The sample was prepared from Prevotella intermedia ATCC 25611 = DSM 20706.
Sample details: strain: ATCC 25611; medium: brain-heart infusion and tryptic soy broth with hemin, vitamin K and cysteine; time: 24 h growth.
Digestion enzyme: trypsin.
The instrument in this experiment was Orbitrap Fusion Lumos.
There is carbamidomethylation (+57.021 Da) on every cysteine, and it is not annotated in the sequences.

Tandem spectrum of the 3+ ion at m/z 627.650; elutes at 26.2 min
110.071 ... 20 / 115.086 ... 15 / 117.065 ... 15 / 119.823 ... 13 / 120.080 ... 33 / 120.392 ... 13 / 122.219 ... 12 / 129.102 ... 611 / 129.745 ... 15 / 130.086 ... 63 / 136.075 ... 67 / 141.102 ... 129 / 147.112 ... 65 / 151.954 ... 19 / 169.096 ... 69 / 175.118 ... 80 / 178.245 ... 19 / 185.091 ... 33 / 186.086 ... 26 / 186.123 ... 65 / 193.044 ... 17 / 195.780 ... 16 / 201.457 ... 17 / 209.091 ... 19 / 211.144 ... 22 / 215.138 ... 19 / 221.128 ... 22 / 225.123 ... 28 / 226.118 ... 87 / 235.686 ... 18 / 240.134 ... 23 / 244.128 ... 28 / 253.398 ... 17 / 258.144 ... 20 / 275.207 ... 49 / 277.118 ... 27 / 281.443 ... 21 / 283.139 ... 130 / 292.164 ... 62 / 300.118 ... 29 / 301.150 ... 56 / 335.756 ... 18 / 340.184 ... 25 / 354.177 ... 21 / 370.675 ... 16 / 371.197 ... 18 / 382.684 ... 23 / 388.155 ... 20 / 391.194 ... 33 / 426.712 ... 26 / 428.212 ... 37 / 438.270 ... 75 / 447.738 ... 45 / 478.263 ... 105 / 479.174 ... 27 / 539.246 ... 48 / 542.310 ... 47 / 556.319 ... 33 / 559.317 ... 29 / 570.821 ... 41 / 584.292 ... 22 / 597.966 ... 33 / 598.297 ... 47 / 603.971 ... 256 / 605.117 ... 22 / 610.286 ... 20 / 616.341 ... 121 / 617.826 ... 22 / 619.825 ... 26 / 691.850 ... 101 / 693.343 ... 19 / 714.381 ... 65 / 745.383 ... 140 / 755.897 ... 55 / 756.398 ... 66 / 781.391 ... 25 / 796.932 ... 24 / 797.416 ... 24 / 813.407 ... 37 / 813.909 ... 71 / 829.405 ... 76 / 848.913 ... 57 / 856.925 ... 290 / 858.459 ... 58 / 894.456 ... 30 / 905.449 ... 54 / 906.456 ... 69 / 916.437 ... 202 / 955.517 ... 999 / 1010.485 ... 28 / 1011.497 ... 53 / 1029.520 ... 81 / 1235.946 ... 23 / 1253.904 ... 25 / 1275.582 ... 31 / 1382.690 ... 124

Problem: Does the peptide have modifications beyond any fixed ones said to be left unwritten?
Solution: No.

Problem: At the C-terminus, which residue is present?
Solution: K, that is, lysine.

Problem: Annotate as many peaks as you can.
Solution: y1 147.11; y2 275.21; y3 438.27; y5 714.38; y6 829.41; y7 916.44; y8 1029.52; y11 1382.69; y11 2+ 691.85; y12 2+ 755.90; y13 2+ 813.41; y14 2+ 856.93; y15 2+ 905.45; y15 3+ 603.97; b2 169.10; b8 2+ 426.71; y1-H2O 129.10; y1-NH3 130.09; a2 141.10; int(PSD) 300.12; int(PQQ) 354.18; int(PSDK) 428.21; int(SDFE) 479.17; immonium F 120.08; immonium Y 136.08; y12 2+ M+1 756.40; y13 2+ M+1 813.91

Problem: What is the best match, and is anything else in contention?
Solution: APSDKPQQLSDFEYKK
Probability: 99%